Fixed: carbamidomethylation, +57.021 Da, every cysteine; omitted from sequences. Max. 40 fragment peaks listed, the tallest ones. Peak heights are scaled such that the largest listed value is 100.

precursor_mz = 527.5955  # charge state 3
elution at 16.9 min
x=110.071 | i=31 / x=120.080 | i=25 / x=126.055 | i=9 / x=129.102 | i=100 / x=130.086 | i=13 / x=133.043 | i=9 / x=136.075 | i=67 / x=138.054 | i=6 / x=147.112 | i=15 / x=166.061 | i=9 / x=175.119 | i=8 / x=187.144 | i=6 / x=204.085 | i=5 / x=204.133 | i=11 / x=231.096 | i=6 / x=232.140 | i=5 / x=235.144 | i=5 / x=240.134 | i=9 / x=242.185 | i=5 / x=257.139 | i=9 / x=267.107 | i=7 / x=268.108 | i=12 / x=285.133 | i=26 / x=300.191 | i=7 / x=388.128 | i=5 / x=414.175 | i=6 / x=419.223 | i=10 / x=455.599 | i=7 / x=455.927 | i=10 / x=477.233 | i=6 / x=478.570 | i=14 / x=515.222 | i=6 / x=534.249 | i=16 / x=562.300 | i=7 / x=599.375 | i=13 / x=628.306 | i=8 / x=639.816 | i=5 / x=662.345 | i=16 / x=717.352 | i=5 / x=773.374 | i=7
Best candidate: FHETLYQKDSQGK, near certain, 99%
Modified residues: none; Chemical formula: C70H105N19O23; Monoisotopic mass: 1579.7631 Da; Mass error: +1.0 ppm; Matched intensity: 74%; Protein's organism: Homo sapiens; Residues the ladder does not order: Y6-Q7, S10-Q11
Ion assignments: {"110.071": "imm. H", "120.080": "imm. F", "129.102": "y1-H2O", "130.086": "y1-NH3", "136.075": "imm. Y", "147.112": "y1", "204.133": "y2", "231.096": "int. ET", "257.139": "a2", "267.107": "int. HE", "285.133": "b2", "414.175": "b3", "419.223": "y4", "477.233": "y8++", "478.570": "y12+++", "515.222": "b4", "534.249": "y5", "628.306": "b5", "639.816": "y11-H2O++", "662.345": "y6", "717.352": "y12++"}

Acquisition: Biological source: Homo sapiens. Sample details: material: urine; clinical group: healthy; extract: protein fraction (ultrafiltration retentate, digested); fraction: fraction 7-9; method: LC-MS/MS, Q Exactive. MS/MS fragmentation: HCD.